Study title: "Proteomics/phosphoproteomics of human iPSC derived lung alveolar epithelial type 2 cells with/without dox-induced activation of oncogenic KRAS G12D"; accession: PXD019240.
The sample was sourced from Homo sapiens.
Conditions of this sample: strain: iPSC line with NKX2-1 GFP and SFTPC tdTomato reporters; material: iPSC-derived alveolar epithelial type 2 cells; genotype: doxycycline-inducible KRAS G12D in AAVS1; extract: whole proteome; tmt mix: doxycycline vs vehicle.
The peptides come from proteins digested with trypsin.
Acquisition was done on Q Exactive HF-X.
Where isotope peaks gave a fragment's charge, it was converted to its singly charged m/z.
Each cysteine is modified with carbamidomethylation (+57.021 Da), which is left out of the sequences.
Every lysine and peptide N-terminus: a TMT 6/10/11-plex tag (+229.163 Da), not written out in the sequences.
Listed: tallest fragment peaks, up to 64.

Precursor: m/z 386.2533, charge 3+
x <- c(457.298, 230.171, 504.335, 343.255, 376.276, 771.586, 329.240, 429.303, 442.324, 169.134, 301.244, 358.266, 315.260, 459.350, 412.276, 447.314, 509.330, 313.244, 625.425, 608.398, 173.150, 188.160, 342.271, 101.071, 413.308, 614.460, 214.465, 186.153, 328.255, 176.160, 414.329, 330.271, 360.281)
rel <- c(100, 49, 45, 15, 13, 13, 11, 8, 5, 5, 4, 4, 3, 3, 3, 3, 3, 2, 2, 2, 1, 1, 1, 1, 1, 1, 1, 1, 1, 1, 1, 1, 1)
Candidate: LNPVGAK
Reliability: confident
Also possible: none found
PTMs: only the fixed ones; Formula: C47[13C]8H95N11[15N]2O13; Theoretical neutral mass: 1155.7381 Da; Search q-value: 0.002; Protein: GrpE protein homolog 1, mitochondrial (GRPEL1, Q9HAV7); Protein positions: 163-169; Organism: Homo sapiens; Neutral mass: 1155.738 Da; Stretches of unproven order: P3-V4
Peaks accounted for: 230.17 (intact tag), 315.26 (a1), 343.26 (b1), 358.27 (y1-18), 376.28 (y1), 429.30 (a2), 447.31 (y2), 457.30 (b2), 504.34 (y3)